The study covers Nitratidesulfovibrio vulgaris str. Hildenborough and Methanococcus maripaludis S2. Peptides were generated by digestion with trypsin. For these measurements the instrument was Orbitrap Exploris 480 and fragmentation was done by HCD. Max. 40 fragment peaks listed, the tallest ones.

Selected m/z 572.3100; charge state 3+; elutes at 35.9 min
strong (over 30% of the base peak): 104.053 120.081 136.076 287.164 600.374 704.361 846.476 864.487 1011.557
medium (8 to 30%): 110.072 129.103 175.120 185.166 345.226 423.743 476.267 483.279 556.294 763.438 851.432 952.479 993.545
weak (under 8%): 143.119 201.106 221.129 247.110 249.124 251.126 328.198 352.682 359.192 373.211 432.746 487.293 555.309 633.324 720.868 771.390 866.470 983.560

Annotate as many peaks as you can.
y1+ (175.120), y3+ (345.226), y4+ (476.267), y5++ (287.164), y6+ (704.361), y6++ (352.682), y7+ (851.432), y8+ (952.479), b5+ (487.293), b6+ (600.374), b7+ (763.438), b8+ (864.487), b8++ (432.746), b9+ (1011.557), y3-NH3+ (328.198), y5-NH3+ (556.294), b8-H2O+ (846.476), b8-H2O++ (423.743), b9-H2O+ (993.545), a9+ (983.560), internal-TF-CO (221.129), internal-TF (249.124), internal-LTSG (359.192), immonium M (104.053), immonium F (120.081), immonium Y (136.076)

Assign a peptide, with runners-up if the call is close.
{"KLTSGIYTFMPMGLR": 0.99}

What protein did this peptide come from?
Proline--tRNA ligase (proS, Q72CD8, Nitratidesulfovibrio vulgaris), residues 34 to 48.

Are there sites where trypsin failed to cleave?
The peptide has 1, after K1.

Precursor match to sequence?
Calculation gives m/z 572.3055, hence an error of +7.9 ppm.

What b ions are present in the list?
b5, b6, b7, b8 and b9.